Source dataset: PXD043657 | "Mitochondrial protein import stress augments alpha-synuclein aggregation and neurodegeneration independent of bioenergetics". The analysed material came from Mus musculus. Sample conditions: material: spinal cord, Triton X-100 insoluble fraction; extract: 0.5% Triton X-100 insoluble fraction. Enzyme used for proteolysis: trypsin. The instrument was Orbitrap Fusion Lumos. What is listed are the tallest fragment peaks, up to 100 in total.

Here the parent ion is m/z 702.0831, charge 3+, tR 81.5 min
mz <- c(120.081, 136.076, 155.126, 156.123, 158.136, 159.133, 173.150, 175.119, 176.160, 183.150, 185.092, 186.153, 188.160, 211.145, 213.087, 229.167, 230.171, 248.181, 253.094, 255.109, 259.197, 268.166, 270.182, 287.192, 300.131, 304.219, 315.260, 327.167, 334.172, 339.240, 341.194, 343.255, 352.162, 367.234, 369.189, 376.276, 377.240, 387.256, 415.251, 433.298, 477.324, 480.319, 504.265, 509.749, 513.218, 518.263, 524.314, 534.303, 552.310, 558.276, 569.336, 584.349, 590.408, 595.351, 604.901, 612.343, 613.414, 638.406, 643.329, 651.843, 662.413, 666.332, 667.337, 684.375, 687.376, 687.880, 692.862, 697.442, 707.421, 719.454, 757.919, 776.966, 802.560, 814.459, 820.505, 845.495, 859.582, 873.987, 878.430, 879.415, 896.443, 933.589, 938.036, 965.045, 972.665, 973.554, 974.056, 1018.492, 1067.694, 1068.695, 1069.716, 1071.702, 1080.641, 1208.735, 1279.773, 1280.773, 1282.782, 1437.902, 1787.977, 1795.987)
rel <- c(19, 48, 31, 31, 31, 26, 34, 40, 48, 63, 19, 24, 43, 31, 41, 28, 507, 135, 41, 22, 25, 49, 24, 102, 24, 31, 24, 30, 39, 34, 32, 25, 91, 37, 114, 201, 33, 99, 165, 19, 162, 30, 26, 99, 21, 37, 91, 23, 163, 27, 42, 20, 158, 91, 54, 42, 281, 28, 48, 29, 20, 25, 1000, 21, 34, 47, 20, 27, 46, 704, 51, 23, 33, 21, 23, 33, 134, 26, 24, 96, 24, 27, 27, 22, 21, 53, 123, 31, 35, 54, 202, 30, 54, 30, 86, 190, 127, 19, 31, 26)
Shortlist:
1) [+229.1629]-GQHDPDRPIGVLLTK[+229.1629]: very strong
Modifications: a TMT 6/10/11-plex tag on the N-terminus and a TMT 6/10/11-plex tag on K15
Formula: C88[13C]8H160N24[15N]2O26
Precursor error: +3.3 ppm
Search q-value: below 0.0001
Organism: Mus musculus
Measured neutral mass: 2103.227 Da
Residues the ladder does not order: P5-D6, V11-L12
Annotated peaks: 376.28 y1, 477.32 y2, 590.41 y3, 802.56 y5, 859.58 y6, 972.67 y7, 1069.72 y8, 613.41 y9++, 1437.90 y11, 719.45 y11++, 776.97 y12++, 845.50 y13++, 287.19 b1, 415.25 b2, 552.31 b3, 667.34 b4, 334.17 b4++, 879.42 b6, 518.26 b7++, 651.84 b10++, 757.92 b12++, 814.46 b13++, 604.90 y9-NH3++, 662.41 y10-NH3++, 534.30 b3-H2O, 1018.49 b7-NH3, 509.75 b7-NH3++, 558.28 b8-NH3++, 643.33 b10-NH3++, 692.86 b11-NH3++, 259.20 a1, 387.26 a2, 524.31 a3, 183.15 internal PI-CO, 185.09 internal DP-CO, 211.15 internal PI, 213.09 internal DP, 253.09 internal HD, 268.17 internal PIG, 270.18 internal IGV, 367.23 internal PIGV, 369.19 internal PDR, 480.32 internal PIGVL, 230.17 intact tag